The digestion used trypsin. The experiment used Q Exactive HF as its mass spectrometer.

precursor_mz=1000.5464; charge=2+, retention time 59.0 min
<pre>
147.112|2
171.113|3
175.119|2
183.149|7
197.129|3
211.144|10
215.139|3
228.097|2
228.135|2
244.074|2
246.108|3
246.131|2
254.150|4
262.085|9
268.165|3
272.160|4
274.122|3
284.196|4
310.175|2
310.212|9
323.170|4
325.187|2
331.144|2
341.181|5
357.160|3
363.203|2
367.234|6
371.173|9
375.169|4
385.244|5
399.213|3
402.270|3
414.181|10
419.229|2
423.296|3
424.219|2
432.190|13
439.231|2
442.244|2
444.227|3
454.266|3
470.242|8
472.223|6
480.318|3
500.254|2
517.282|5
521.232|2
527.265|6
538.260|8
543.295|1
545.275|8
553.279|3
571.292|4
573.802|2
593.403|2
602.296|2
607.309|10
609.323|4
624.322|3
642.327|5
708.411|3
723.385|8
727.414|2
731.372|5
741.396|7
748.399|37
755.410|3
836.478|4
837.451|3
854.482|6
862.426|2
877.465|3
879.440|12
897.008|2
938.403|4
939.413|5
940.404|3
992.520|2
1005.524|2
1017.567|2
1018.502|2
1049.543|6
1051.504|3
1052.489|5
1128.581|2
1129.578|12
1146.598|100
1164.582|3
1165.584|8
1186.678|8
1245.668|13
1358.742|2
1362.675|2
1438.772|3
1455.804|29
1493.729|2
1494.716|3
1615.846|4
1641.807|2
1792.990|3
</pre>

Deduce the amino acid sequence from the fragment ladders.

Precursor neutral mass is 1999.078 Da (m/z 1000.5464, charge state 2+).

The y ions, taken from the C-terminus, build up from water plus a proton (19.018):
y1 147.112: +128.094 = K
y2 310.175: +163.063 = Y
y3 424.219: +114.044 = N
y4 538.260: +114.041 = N
y6 748.399: +210.139 = a gap (could be L/I + P, in either order)
y7 879.440: +131.041 = M
y8 992.520: +113.080 = L/I
y9 1049.543: +57.023 = G
y10 1146.598: +97.055 = P
y11 1245.668: +99.070 = V
y12 1358.742: +113.074 = L/I
y13 1455.804: +97.062 = P
y14 1615.846: +160.042 = C(+57.02)
Beyond the last y ion, up to the whole peptide (MH+): 384.24 = a gap that this step does not resolve

The b series is read from the N-terminus and starts from a proton (1.007):
b2 171.113: +170.106 = a gap (could be A + V, or G + L/I, in either order)
b3 284.196: +113.083 = L/I
b4 385.244: +101.048 = T
b5 545.275: +160.031 = C(+57.02)
b6 642.327: +97.052 = P
b7 755.410: +113.083 = L/I
b8 854.482: +99.072 = V

Reading, N- to C-terminus: [170.106 Da]LTC(cam)PLVPGLM[210.139 Da]NNYK (unresolved stretches are given as masses). Read L as L or I.

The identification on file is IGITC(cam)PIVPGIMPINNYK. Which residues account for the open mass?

- IG: calculated 170.106, observed 170.106
- PI: calculated 210.137, observed 210.139
Total: 1999.063 Da calculated, 1999.078 Da from the precursor.

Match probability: 90%
Annotated peaks:
  147.112 y1
  171.113 b2
  183.149 PI-CO internal
  197.129 VP internal
  211.144 PI internal
  215.139 IT internal
  228.135 IN internal
  244.074 TC(cam)-H2O internal
  254.150 VPG internal
  262.085 TC(cam) internal
  268.165 PGI internal
  272.160 GIT internal
  284.196 b3
  310.175 y2
  310.212 PIV internal
  325.187 PIN internal
  357.160 ITC(cam)-H2O internal
  367.234 b4-H2O
  371.173 C(cam)PI internal
  375.169 ITC(cam) internal
  385.244 b4
  424.219 y3
  432.190 GITC(cam) internal
  439.231 PINN internal
  470.242 C(cam)PIV internal
  472.223 ITC(cam)P internal
  517.282 a5
  521.232 y4-NH3
  527.265 b5-H2O
  538.260 y4
  545.275 b5
  573.802 y10 2+
  602.296 PINNY internal
  624.322 b6-H2O
  642.327 b6
  727.414 a7
  731.372 y6-NH3
  748.399 y6
  755.410 b7
  854.482 b8
  879.440 y7
  992.520 y8
  1049.543 y9
  1129.578 y10-NH3
  1146.598 y10
  1245.668 y11
  1358.742 y12
  1438.772 y13-NH3
  1455.804 y13
  1615.846 y14